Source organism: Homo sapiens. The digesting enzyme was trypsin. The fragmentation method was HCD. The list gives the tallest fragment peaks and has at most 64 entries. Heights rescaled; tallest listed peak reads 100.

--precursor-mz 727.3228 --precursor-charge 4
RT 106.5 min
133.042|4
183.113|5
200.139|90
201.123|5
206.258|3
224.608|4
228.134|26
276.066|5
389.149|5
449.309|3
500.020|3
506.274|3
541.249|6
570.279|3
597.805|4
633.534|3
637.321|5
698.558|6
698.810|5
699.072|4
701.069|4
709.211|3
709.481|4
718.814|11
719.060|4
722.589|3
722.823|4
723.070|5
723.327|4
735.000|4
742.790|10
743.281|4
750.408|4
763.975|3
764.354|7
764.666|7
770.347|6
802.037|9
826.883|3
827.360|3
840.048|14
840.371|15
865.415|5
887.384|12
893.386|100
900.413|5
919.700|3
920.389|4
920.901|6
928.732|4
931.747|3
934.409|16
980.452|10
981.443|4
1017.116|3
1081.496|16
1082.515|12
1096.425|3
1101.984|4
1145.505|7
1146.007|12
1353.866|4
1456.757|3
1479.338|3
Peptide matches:
* NIC[Carbamidomethyl]DISC[Carbamidomethyl]DKFLDDDITDDIMC[Carbamidomethyl]AKK via the M+1 peak, probable
Modifications: carbamidomethylation on C3, carbamidomethylation on C7 and carbamidomethylation on C21
Chemical formula: C119H193N31O45S4
Monoisotopic mass: 2904.2650 Da
Intensity explained: 67%
Bond coverage: 16 of 23
Measured neutral mass: 2905.262 Da (M+1 peak)
Order not fixed by the main ion series: D4-I5, C7-K9, C21-K23
Peak assignments:
893.39  y_22+++
200.14  a_2+
228.13  b_2+
1081.50  y_9+
840.05  y_21+++
1146.01  y_19++ isotope
980.45  y_8+
1145.51  y_19++
698.56  y_23++++
541.25  y_9++
770.35  y_13++
276.07  internal-C[Carbamidomethyl]D
900.41  y_15++
183.11  internal-IS-H2O
865.42  y_7+
201.12  internal-IS
637.32  y_5+
389.15  internal-IC[Carbamidomethyl]D
698.81  y_23++++ isotope
723.07  precursor-NH3++++ isotope
723.33  precursor-NH3++++ 2nd isotope
597.81  y_10++
920.39  b_23+++
750.41  y_6+
722.82  precursor-NH3++++
133.04  Imm-C(cam)
735.00  y_18+++
1101.98  y_18++
826.88  y_14++
506.27  y_4+